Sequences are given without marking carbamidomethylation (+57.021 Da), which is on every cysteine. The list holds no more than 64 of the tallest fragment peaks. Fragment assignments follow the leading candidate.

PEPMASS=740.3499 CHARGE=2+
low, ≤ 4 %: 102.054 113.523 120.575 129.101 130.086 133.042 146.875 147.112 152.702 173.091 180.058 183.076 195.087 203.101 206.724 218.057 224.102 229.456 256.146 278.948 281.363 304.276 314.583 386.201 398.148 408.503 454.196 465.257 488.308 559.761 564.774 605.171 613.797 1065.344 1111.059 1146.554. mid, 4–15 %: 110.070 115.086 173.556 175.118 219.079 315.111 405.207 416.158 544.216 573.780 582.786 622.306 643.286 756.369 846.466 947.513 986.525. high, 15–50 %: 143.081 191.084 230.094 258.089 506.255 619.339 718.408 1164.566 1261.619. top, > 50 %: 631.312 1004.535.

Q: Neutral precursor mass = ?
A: 1478.685 Da, where the mass equals 2 times (m/z − 1.00728).

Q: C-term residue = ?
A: That is arginine (R).

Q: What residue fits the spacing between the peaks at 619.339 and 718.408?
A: The spacing of 99.069 matches valine (V), whose residue mass is 99.068.

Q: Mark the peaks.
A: 102.054 = imm E, 133.042 = imm C(cam), 175.118 = y_1+, 191.084 = a_2+, 203.101 = internal TT, 218.057 = internal CG, 219.079 = b_2+, 230.094 = internal PC-CO, 258.089 = internal PC, 315.111 = internal PCG, 386.201 = internal GTQV, 405.207 = y_3+, 416.158 = internal PCGT, 465.257 = y_8-H2O++, 506.255 = y_4+, 544.216 = internal PCGTQ, 573.780 = y_10-H2O++, 582.786 = y_10++, 619.339 = y_5+, 622.306 = y_11-H2O++, 631.312 = y_11++, 643.286 = internal PCGTQV, 718.408 = y_6+, 846.466 = y_7+, 947.513 = y_8+, 986.525 = y_9-H2O+, 1004.535 = y_9+, 1146.554 = y_10-H2O+, 1164.566 = y_10+, 1261.619 = y_11+

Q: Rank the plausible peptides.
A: SMPCGTQVITTER
Confidence: 99%

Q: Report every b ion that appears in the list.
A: b2.

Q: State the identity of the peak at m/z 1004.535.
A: The peak at m/z 1004.535 is y_9+: the last 9 residues (GTQVITTER), charge 1+.

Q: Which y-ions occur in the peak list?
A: y1, y3, y4, y5, y6, y7, y8, y9, y10 and y11.

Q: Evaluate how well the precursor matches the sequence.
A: Compared with the calculated m/z (740.3502), the error amounts to -0.3 ppm.